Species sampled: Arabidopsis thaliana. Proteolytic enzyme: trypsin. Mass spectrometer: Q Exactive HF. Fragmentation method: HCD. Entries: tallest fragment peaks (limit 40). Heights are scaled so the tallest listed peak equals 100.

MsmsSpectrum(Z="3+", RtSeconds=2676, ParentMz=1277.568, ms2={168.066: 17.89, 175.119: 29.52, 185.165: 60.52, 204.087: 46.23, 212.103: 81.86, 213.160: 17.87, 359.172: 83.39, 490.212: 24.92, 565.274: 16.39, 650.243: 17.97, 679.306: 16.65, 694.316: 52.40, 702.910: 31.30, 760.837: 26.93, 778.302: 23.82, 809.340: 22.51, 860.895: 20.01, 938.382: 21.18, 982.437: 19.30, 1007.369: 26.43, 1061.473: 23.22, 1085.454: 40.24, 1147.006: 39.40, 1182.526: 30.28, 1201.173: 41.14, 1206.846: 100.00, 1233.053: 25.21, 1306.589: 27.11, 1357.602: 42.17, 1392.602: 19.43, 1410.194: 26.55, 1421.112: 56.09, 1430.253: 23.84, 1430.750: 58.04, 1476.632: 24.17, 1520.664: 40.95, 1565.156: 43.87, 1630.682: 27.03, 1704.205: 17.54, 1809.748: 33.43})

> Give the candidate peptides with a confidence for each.
1. VIPNFMC[Carbamidomethyl]QGGDFTAGNGTGGESIYGSKFEDENFER - 0.99

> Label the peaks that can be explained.
y(33)+++	1206.846
int. PNF	359.172
int. PN	212.103
a(2)	185.165
y(27)++	1421.112
y(5)	694.316
y(29)++	1565.156
y(11)	1357.602
y(12)	1520.664
y(8)	1085.454
y(21)++	1147.006
y(33)++	1809.748
y(22)++	1182.526
y(1)	175.119
y(24)++	1306.589
y(30)++	1630.682
y(12)++	760.837
y(23)++	1233.053
int. PNFM	490.212
y(28)-NH3++	1476.632
int. PNFMC[Carbamidomethyl]Q	778.302
y(19)++	1061.473
y(6)	809.340
y(7)	938.382
y(14)++	860.895
y(26)++	1392.602
y(17)++	982.437
int. PNFMC[Carbamidomethyl]	650.243
b(2)	213.160
y(31)++	1704.205
y(11)++	679.306
y(4)	565.274